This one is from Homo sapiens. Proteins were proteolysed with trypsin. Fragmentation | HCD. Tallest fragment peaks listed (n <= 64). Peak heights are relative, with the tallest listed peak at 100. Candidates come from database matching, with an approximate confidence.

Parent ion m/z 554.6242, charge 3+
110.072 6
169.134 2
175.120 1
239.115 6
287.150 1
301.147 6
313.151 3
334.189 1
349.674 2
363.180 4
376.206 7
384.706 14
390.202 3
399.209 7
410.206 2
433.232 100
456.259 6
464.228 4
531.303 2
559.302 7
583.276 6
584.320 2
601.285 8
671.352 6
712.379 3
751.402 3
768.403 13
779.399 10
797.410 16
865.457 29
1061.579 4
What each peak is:
- 175.12: y1 +R
- 456.26: y4 +PPS
- 584.32: y6 +GA
- 671.35: y7 +S
- 768.40: y8 +P
- 384.71: y8++
- 865.46: y9 +P
- 433.23: y9++
- 1061.58: y11 +PV
- 712.38: y14++ +PQH
- 239.12: b2 +HT
- 464.23: b4 +PQ
- 601.29: b5 +H
- 301.15: b5++
- 349.67: b6++ +P
- 797.41: b7 +V
- 399.21: b7++
- 583.28: b5-H2O
- 779.40: b7-H2O
- 390.20: b7-H2O++
- 313.15: internal-PSGA
- 334.19: internal-HPV
- 363.18: internal-PQH
- 410.21: internal-PPSGA
- 559.30: internal-PQHPV
- 110.07: immonium H
Likeliest peptide: HTPQHPVPPSGAPPSR (firm, 99%)
Modified residues: none; Theoretical neutral mass: 1660.8434 Da; Precursor mass error: +4.4 ppm; From protein: LIM/homeobox protein Lhx6 (LHX6, Q9UPM6); Species: Homo sapiens